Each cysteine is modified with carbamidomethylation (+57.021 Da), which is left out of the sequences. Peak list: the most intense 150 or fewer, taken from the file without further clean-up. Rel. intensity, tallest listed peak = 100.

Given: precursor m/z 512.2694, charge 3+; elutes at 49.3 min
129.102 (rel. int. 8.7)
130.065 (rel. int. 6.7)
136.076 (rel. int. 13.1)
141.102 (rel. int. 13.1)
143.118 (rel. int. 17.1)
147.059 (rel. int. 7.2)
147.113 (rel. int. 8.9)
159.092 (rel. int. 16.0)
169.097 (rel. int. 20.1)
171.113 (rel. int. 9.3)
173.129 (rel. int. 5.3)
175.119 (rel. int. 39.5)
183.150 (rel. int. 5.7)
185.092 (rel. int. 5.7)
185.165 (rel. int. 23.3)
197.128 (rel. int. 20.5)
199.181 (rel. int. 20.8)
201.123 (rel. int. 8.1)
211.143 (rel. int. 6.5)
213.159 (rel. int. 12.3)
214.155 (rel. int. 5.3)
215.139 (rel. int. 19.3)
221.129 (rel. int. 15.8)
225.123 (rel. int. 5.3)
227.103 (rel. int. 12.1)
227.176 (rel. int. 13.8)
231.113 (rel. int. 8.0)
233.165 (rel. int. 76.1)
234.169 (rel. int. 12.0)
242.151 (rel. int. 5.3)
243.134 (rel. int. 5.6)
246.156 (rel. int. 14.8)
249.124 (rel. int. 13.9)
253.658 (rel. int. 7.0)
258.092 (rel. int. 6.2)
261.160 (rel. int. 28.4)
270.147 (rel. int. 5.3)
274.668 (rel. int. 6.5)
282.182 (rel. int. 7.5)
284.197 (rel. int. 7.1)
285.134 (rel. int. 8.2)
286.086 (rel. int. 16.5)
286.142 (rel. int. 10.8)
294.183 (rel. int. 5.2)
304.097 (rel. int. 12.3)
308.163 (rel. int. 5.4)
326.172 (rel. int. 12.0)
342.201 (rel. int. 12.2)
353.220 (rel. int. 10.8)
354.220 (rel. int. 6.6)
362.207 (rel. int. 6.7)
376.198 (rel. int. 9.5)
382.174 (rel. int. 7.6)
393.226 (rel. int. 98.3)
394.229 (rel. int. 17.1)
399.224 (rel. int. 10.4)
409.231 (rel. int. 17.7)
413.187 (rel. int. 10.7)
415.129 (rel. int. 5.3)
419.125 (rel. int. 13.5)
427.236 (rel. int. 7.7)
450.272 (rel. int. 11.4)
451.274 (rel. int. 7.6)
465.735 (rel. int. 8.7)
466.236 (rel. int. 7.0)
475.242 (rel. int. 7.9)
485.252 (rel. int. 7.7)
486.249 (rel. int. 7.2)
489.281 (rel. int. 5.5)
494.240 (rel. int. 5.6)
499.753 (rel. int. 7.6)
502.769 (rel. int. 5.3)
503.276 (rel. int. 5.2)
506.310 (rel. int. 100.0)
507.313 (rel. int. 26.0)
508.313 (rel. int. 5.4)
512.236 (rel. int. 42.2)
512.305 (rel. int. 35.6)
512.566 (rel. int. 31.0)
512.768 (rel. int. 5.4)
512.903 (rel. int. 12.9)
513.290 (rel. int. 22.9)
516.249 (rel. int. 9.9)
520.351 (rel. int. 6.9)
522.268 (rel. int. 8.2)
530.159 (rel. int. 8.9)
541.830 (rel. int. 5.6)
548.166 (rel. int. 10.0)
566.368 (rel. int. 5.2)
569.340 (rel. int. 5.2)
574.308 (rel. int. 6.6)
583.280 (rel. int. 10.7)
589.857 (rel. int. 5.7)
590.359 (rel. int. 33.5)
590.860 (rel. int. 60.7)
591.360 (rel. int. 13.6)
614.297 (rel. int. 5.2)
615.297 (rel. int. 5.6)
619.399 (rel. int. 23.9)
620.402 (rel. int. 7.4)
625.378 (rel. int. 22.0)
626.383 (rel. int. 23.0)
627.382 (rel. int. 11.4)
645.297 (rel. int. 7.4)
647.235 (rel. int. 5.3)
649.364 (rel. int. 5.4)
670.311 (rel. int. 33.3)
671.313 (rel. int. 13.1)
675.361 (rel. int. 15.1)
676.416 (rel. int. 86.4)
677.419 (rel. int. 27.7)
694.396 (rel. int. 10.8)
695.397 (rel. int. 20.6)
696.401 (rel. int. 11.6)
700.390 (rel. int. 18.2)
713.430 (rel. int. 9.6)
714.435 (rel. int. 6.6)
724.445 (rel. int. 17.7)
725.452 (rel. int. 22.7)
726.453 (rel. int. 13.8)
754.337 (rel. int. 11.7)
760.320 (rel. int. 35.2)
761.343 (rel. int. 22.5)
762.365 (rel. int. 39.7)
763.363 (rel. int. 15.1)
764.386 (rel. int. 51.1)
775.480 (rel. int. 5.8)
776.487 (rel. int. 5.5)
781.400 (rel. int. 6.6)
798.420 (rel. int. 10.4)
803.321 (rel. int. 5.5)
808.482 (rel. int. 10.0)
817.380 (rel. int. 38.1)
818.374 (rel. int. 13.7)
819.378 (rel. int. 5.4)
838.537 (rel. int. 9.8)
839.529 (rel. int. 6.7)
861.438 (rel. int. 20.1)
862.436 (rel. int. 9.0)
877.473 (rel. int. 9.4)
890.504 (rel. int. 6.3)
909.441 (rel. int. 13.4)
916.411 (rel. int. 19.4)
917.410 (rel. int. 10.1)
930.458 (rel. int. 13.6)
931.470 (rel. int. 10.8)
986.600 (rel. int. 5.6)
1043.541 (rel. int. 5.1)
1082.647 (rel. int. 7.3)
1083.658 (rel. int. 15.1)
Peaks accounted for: no ion series assigned
First choice: not identified
Neutral mass: 1533.786 Da

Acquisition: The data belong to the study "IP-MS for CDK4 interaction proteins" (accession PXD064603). The sample originates from Homo sapiens. Peptides were generated by digestion with trypsin. Tandem mass spectra were obtained on Orbitrap Fusion Lumos by means of HCD fragmentation.